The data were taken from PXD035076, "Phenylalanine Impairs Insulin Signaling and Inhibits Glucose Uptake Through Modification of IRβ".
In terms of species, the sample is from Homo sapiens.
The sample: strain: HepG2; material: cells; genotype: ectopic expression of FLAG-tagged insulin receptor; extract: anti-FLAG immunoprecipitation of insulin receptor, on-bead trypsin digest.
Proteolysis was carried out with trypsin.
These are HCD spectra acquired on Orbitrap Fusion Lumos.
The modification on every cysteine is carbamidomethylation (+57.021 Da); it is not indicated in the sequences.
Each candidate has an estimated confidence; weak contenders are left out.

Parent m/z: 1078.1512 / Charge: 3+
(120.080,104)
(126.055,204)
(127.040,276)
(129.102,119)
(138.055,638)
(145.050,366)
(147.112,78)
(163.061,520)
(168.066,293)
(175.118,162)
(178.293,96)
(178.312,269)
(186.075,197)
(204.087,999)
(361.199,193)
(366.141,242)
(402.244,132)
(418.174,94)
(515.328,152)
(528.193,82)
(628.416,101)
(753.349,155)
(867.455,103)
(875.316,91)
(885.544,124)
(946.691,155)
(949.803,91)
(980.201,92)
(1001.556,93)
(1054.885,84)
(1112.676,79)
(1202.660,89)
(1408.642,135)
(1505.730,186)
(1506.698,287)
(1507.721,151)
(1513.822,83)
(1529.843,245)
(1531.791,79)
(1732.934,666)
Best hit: GCTVIN[Glycan:HexNAc2Hex8]GSLIINIR
Confidence: 90%
Modifications: an N-glycan of composition HexNAc2Hex8 on N6 | Formula: C129H222N22O70S | Monoisotopic mass: 3231.4209 Da | Precursor error: +3.4 ppm | Intensity explained: 51% | Cleavages seen: 6 of 13 | Protein match: Insulin receptor (INSR, P06213) | Position in protein: 359-372 | Neutral mass: 3231.432 Da | Order not fixed by the main ion series: G1-V4, I5-N6, G7-L9, N12-I13
Marked peaks:
- 138.06: HexNAc fragment
- 168.07: HexNAc-2H2O
- 175.12: y(1)
- 186.08: HexNAc-H2O
- 204.09: HexNAc
- 366.14: HexHexNAc
- 402.24: y(3)
- 418.17: b(4)
- 515.33: y(4)
- 528.19: Hex2HexNAc
- 628.42: y(5)
- 885.54: y(8)
- 1112.68: y(10)
- 1529.84: Y0
- 1732.93: Y1